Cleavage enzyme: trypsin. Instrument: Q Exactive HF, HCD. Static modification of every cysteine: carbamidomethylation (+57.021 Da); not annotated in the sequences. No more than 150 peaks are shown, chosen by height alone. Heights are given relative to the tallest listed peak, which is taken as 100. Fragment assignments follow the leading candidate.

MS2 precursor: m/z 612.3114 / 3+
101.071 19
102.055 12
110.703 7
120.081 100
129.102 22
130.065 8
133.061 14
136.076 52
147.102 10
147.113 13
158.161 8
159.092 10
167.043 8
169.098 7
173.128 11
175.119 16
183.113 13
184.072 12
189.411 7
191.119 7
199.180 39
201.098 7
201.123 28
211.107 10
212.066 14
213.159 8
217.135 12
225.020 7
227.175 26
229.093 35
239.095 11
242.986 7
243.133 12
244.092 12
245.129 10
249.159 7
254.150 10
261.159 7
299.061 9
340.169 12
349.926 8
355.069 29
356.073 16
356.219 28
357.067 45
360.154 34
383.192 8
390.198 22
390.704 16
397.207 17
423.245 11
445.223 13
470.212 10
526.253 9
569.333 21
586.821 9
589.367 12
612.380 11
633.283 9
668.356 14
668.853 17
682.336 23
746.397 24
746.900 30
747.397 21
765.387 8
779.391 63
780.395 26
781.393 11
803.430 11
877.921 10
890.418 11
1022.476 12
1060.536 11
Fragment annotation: 147.113 [y1], 397.207 [y3], 526.253 [y4], 682.336 [y6], 779.391 [y7], 390.198 [y7^2], 1022.476 [y9], 227.175 [b2], 356.219 [b3], 569.333 [b5], 129.102 [y1-H2O], 890.418 [y8-NH3], 445.223 [y8-H2O^2], 199.180 [a2], 254.150 [internal PGV], 360.154 [internal PFD], 383.192 [internal PGVE], 633.283 [internal PGVESY], 101.071 [imm Q], 102.055 [imm E], 120.081 [imm F], 136.076 [imm Y], 390.704 [y7^2 13C], 780.395 [y7 13C], 781.393 [y7 13C2]
Shortlist:
#1 LLEVNPFDQPGVESYK (99%)
Calculated monoisotopic mass: 1833.9149 Da
Precursor mass error: -1.4 ppm
Matched intensity: 49%
Cleavages seen: 9 of 15
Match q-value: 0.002
Neutral mass: 1833.912 Da
Termini: one end was not made by the enzyme